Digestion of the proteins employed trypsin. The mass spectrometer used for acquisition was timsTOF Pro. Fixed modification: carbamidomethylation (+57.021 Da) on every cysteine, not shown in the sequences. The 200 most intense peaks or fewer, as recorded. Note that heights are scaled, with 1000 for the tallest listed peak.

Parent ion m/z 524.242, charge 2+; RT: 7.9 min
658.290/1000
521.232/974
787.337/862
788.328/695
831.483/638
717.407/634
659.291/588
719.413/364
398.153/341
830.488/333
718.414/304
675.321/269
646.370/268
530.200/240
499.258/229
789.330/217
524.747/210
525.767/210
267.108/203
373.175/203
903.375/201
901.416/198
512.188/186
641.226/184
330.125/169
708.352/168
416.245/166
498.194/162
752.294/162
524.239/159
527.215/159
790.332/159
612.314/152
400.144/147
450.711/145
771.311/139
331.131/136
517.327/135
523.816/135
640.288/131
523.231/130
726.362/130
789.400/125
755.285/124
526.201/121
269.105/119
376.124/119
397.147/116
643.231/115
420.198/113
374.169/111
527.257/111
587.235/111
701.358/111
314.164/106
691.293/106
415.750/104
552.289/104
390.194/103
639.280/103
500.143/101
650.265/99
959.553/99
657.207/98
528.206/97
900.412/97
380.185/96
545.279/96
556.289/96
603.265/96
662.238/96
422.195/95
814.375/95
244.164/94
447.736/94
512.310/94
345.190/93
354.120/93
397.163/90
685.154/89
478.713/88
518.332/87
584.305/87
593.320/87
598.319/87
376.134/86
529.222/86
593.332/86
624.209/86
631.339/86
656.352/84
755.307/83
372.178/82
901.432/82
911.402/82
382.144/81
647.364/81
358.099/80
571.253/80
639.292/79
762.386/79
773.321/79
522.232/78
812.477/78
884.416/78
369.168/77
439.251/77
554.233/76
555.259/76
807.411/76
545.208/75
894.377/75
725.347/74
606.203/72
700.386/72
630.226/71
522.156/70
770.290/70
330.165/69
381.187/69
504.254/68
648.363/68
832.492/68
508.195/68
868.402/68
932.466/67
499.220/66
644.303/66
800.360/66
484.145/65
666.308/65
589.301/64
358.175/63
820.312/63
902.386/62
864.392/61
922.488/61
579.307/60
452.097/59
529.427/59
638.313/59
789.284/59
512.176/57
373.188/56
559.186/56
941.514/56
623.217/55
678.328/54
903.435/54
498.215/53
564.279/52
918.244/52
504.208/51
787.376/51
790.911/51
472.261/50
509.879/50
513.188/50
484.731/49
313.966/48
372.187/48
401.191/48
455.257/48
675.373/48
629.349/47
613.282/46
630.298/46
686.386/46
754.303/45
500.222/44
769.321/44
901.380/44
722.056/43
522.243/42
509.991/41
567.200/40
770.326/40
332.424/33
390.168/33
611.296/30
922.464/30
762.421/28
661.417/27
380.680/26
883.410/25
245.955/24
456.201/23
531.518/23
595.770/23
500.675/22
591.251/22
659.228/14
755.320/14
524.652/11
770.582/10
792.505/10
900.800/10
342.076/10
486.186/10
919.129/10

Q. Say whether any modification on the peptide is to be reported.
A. No, there is none to report.

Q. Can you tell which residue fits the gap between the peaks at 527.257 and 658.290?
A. Taking the difference yields 131.033, in agreement with methionine (M), residue mass 131.040.

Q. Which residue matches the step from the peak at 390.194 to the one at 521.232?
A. Delta = 131.038; match: methionine (M) (residue mass 131.040).

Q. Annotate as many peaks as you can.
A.
m/z 372.187: b3-H2O
m/z 380.185: LEH internal
m/z 390.194: y3
m/z 397.163: HMQ internal
m/z 450.711: y7 2+
m/z 499.258: a4
m/z 504.208: y4-NH3
m/z 512.188: HMQD internal
m/z 513.188: HMQD internal M+1
m/z 521.232: y4
m/z 522.232: y4 M+1
m/z 526.201: EHMQ internal
m/z 527.257: b4
m/z 630.298: a5
m/z 640.288: b5-H2O
m/z 658.290: b5
m/z 659.291: b5 M+1
m/z 769.321: b6-NH3
m/z 770.326: b6-NH3 M+1
m/z 787.337: y6
m/z 900.412: y7
m/z 901.380: b7

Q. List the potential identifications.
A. FLEHMQDK [85%]